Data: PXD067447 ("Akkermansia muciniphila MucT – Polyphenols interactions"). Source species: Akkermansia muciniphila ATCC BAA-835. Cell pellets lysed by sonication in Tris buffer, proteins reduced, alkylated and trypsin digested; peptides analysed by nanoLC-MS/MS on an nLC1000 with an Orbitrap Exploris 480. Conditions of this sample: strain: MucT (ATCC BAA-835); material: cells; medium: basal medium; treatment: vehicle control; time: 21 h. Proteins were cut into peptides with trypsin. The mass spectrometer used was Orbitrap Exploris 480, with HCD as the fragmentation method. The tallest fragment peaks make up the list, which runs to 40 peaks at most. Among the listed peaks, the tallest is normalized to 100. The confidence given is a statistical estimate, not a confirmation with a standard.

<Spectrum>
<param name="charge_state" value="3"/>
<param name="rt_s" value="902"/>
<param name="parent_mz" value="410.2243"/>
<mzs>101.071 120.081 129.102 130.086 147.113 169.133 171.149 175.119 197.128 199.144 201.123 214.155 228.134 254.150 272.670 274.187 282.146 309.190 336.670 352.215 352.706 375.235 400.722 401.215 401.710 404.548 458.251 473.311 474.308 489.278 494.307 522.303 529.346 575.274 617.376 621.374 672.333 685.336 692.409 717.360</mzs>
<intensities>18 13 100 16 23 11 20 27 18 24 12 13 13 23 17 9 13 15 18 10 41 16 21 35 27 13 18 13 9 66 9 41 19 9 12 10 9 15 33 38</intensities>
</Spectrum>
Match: not identified
Neutral mass: 1227.651 Da